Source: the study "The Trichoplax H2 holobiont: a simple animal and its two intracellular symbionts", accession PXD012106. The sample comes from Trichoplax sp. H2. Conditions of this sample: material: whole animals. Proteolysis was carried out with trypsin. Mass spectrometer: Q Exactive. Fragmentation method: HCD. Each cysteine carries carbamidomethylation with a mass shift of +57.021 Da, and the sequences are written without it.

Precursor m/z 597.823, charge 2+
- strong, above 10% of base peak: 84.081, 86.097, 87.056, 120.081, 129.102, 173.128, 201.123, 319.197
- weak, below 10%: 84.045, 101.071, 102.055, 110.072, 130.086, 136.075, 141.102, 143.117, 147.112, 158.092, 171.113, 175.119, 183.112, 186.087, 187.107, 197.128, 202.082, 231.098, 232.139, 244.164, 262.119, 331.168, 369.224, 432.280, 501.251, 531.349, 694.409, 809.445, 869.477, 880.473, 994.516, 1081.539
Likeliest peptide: ISNADYVITAK
Probability correct: 99%
Lower-ranked matches: n/a
Elemental formula: C53H87N13O18
Calculated mass: 1193.6292 Da
Protein match: Agrin (TRIADDRAFT_57635, B3S003)
Protein positions: 32-42
Measured neutral mass: 1193.631 Da
Fragment assignments: immonium K-NH3 = 84.081 | immonium L/I = 86.097 | immonium N = 87.056 | y1-H2O = 129.102 | y1-NH3 = 130.086 | immonium Y = 136.075 | y1 = 147.112 | int(NA-CO) = 158.092 | a2 = 173.128 | b2-H2O = 183.112 | int(NA) = 186.087 | b2 = 201.123 | int(SN) = 202.082 | y3 = 319.197 | y4 = 432.280 | y5 = 531.349 | y6 = 694.409 | y7 = 809.445 | y8 = 880.473 | y9 = 994.516 | y10 = 1081.539